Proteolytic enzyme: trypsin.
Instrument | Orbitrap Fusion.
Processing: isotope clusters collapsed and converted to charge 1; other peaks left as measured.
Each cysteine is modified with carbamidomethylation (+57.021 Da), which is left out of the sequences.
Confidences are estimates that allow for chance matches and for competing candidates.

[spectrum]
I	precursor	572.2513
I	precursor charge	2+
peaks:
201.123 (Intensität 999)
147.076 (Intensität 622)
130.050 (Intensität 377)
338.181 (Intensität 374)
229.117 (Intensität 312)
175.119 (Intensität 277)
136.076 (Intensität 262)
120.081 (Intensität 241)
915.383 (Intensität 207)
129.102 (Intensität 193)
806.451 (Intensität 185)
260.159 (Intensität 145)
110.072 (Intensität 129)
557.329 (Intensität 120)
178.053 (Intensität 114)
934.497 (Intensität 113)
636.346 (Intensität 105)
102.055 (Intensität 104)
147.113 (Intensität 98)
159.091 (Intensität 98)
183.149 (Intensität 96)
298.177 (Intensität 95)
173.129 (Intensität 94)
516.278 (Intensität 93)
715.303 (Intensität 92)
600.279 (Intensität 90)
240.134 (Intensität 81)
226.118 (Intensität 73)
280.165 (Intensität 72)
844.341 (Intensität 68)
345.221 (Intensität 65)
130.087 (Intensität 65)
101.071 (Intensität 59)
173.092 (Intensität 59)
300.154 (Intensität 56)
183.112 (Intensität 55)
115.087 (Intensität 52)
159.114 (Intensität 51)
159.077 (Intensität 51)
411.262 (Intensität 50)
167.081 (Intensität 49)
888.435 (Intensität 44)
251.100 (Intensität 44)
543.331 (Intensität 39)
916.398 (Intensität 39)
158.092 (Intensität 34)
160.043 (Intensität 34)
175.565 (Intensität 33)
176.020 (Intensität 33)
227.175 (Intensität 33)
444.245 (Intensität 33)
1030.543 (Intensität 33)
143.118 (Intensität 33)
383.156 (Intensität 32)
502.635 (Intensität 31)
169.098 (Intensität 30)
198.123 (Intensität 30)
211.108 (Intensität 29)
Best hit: DLAEDFDYR
Estimated probability: 99%
Molecular formula: C50H70N12O19; Theoretical neutral mass: 1142.4880 Da; Precursor mass error: +0.0 ppm; Intensity explained: 44%; Residues the ladder does not order: D1-L2, F6-D7
What each peak is: a2 201.123 | y2 338.181 | b2 229.117 | y1 175.119 | immonium Y 136.076 | immonium F 120.081 | y7 915.383 | immonium E 102.055 | y5 715.303 | y4 600.279 | y6 844.341 | b3 300.154 | y1-NH3 158.092 | b2-H2O 211.108